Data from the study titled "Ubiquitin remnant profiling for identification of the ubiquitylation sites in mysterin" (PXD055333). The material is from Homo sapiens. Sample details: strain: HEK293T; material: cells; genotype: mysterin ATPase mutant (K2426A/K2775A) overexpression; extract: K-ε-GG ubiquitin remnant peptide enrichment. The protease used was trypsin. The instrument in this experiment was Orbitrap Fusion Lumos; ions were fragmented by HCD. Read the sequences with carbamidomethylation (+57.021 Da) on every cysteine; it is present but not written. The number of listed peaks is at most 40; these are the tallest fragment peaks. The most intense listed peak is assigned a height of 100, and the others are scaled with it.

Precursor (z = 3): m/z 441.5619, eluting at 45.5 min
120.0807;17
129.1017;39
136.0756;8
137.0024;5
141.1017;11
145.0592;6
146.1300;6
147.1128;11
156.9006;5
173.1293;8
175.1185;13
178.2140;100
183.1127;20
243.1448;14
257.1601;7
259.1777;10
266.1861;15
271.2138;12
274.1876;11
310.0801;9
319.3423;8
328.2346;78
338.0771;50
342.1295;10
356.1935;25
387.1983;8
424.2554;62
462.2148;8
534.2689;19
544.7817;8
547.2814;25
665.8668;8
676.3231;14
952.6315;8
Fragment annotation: 120.0807 -> imm F, 175.1185 -> y1+, 257.1601 -> y2-NH3+, 274.1876 -> y2+, 387.1983 -> b3+, 534.2689 -> b4+, 547.2814 -> y5+, 676.3231 -> y6+
Shortlist: {"K(gg)GSFLEGSEVR": 0.99}
Calculated monoisotopic mass: 1321.6626 Da
Share of listed intensity explained: 17%
Bond coverage: 6 of 10
Species: Homo sapiens
Neutral mass: 1321.664 Da